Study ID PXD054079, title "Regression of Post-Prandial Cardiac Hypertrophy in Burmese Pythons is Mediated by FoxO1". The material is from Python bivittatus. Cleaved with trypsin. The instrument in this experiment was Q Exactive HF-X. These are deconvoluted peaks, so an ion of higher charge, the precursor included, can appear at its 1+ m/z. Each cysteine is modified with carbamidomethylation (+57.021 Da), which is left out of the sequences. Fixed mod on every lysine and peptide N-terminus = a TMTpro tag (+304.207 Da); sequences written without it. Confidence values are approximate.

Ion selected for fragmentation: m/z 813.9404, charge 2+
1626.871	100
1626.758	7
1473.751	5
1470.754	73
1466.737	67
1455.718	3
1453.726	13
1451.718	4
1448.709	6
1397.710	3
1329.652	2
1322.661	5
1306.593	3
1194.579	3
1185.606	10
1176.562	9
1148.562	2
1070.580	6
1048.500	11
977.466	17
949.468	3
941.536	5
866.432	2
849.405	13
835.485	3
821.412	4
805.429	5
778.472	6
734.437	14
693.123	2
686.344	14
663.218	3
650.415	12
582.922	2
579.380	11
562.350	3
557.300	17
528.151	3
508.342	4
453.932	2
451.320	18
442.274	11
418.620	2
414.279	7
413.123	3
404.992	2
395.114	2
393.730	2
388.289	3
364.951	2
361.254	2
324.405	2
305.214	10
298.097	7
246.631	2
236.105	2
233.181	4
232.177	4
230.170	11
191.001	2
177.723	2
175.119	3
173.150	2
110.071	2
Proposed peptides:
* HDEYQAQK 99%
PTMs: only the fixed ones; Cleavages seen: 7 of 7; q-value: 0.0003; Precursor neutral mass: 1625.866 Da; Order not shown by the fragments: none
Fragment annotation:
1626.871	100 "p"
1626.758	7 "none"
1473.751	5 "none"
1470.754	73 "none"
1466.737	67 "none"
1455.718	3 "none"
1453.726	13 "none"
1451.718	4 "none"
1448.709	6 "none"
1397.710	3 "none"
1329.652	2 "none"
1322.661	5 "none"
1306.593	3 "none"
1194.579	3 "none"
1185.606	10 "y7"
1176.562	9 "b7"
1148.562	2 "a7"
1070.580	6 "y6"
1048.500	11 "b6"
977.466	17 "b5"
949.468	3 "a5"
941.536	5 "y5"
866.432	2 "none"
849.405	13 "b4"
835.485	3 "none"
821.412	4 "a4"
805.429	5 "p-NH3^2+"
778.472	6 "y4"
734.437	14 "none"
693.123	2 "none"
686.344	14 "b3"
663.218	3 "none"
650.415	12 "y3"
582.922	2 "none"
579.380	11 "y2"
562.350	3 "y2-NH3"
557.300	17 "b2"
528.151	3 "none"
508.342	4 "none"
453.932	2 "none"
451.320	18 "y1"
442.274	11 "b1"
418.620	2 "none"
414.279	7 "a1"
413.123	3 "none"
404.992	2 "none"
395.114	2 "none"
393.730	2 "none"
388.289	3 "none"
364.951	2 "none"
361.254	2 "none"
324.405	2 "none"
305.214	10 "cleaved tag"
298.097	7 "none"
246.631	2 "none"
236.105	2 "none"
233.181	4 "none"
232.177	4 "none"
230.170	11 "none"
191.001	2 "none"
177.723	2 "none"
175.119	3 "none"
173.150	2 "none"
110.071	2 "Imm-H"